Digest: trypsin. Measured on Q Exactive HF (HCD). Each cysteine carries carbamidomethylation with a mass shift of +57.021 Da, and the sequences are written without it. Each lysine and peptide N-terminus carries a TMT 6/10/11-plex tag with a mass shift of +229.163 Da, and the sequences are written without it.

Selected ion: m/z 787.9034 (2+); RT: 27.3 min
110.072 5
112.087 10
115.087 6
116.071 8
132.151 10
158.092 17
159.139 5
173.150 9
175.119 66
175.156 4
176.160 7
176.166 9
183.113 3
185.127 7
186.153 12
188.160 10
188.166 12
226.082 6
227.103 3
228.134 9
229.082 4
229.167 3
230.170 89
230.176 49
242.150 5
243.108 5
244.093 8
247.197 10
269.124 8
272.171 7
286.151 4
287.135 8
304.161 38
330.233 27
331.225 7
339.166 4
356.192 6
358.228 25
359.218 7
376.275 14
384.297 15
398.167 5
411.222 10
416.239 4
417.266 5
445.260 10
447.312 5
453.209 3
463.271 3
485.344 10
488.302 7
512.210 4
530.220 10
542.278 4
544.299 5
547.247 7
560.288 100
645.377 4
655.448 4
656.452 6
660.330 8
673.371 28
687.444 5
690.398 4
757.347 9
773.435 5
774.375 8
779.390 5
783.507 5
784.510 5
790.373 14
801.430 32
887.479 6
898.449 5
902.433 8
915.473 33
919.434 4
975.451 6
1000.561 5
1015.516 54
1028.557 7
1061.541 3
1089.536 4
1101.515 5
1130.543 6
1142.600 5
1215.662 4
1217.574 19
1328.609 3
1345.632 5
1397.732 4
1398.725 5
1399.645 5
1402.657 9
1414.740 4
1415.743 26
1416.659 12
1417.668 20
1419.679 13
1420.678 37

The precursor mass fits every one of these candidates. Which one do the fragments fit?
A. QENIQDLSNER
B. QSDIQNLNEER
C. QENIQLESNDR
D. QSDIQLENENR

Option B.

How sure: secure
Interpreted peaks:
- y(1), 175.119
- y(2), 304.161
- y(4), 547.247
- y(5), 660.330
- y(6), 774.375
- y(7), 902.433
- y(8), 1015.516
- y(9), 1130.543
- y(10), 1217.574
- b(1), 358.228
- b(2), 445.260
- b(3), 560.288
- b(4), 673.371
- b(5), 801.430
- b(6), 915.473
- b(7), 1028.557
- b(8), 1142.600
- y(1)-NH3, 158.092
- y(2)-H2O, 286.151
- y(2)-NH3, 287.135
- y(4)-NH3, 530.220
- y(6)-NH3, 757.347
- b(3)-H2O, 542.278
- b(6)-NH3, 898.449
- a(1), 330.233
- a(2), 417.266
- a(4), 645.377
- a(5), 773.435
- a(6), 887.479
- a(7), 1000.561
- precursor-NH3^2, 779.390
- internal NE-H2O, 226.082
- internal NL, 228.134
- internal IQ, 242.150
- internal QN, 243.108
- internal NE, 244.093
- internal IQN, 356.192
- R-NH3 immonium, 112.087
- whole tag, 230.170